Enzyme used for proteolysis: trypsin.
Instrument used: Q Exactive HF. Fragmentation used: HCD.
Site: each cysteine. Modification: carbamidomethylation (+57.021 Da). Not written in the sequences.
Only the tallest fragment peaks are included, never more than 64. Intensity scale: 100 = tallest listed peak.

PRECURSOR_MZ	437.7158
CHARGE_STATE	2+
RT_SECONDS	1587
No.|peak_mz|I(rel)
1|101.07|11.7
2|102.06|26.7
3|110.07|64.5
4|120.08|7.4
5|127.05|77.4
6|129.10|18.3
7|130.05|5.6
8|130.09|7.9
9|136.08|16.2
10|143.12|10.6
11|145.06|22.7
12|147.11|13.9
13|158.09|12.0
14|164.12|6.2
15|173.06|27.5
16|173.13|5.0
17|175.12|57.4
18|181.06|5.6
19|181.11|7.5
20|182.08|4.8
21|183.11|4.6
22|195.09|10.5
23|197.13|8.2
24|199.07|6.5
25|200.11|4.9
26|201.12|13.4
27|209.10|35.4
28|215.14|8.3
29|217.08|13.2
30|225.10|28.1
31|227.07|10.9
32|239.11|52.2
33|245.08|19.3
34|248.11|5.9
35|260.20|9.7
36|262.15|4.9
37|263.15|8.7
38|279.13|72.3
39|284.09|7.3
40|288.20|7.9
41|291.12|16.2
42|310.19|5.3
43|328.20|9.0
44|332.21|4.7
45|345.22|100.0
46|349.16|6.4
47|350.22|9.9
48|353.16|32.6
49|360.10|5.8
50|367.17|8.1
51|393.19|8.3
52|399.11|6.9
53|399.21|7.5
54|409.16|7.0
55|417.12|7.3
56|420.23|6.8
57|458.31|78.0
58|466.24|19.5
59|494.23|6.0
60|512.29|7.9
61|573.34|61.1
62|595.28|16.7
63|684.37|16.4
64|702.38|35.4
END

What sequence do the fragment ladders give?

Precursor m/z 437.7158 at 2+ works out to 873.417 Da neutral mass.

y series, reading in from the C-terminus, initial value water plus a proton (19.018):
y1 175.12: +156.10 = R
y2 288.20: +113.08 = L/I
y3 345.22: +57.02 = G
y4 458.31: +113.09 = L/I
y5 573.34: +115.03 = D
y6 702.38: +129.04 = E
End of the y ladder to MH+: 172.04 = a gap (could be D + G, in either order)

b ladder (N-terminus first), start = proton (1.007):
b2 173.06: +172.05 = a gap (could be D + G, in either order)
b4 417.12: +244.06 = a gap (could be D + E, in either order)

These steps get as far as [gap 172.05]EDLGLR, leaving the gaps open. Each L may be isoleucine.

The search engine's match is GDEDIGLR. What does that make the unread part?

- GD: calculated 172.048, observed 172.05
The whole peptide comes to 873.419 Da, against 873.417 measured.

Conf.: 0.99
Assigned peaks:
175.12  y1
288.20  y2
345.22  y3
458.31  y4
573.34  y5
702.38  y6
173.06  b2
417.12  b4
158.09  y1-NH3
328.20  y3-NH3
684.37  y6-H2O
284.09  b3-H2O
399.11  b4-H2O
145.06  a2
360.10  int. DED
102.06  immonium E